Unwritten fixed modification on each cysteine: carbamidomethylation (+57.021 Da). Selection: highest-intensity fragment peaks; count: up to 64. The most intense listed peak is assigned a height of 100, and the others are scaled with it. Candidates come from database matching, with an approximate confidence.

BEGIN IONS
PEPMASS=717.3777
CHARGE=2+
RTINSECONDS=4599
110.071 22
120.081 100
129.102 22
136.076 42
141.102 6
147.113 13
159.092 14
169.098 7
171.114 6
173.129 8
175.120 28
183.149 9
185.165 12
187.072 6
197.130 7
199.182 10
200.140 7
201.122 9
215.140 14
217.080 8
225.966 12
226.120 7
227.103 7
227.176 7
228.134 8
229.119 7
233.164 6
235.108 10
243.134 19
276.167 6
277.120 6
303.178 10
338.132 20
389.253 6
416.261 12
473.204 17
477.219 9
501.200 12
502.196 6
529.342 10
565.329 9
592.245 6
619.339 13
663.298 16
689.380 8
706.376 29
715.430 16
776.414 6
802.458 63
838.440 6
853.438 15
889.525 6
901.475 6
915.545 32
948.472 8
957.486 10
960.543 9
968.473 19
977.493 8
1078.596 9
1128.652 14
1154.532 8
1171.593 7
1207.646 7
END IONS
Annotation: 175.120 y1 +R; 303.178 y3 +GA; 416.261 y4 +L; 529.342 y5 +L; 715.430 y6 +W; 802.458 y7 +S; 915.545 y8 +L; 1078.596 y9 +Y; 1207.646 y10 +E; 227.103 b2 +EP; 338.132 b3-H2O; 501.200 b4-H2O; 136.076 Y immonium; 159.092 W immonium
Putative peptide: EPEYLSWLLGAR
Confidence: 99%
Theoretical neutral mass: 1432.7351 Da; Precursor error: +4.0 ppm; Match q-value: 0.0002; Precursor neutral mass: 1432.741 Da
Probably co-isolated: IEIESFFEGEDFSETLTR, charge 3, m/z 717.00; its peaks: 243.134 b2; 276.167 y2; 389.253 y3; 619.339 y5; 706.376 y6; 853.438 y7; 968.473 y8; 1154.532 y10

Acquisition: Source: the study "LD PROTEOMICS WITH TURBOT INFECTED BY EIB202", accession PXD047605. The analysed material came from Scophthalmus maximus. Recorded for this sample: material: liver lipid droplets; time: 48 hours post-injection; treatment: PBS injection (control). The peptides come from proteins digested with trypsin. MS2 spectra: HCD, acquired on Q Exactive HF.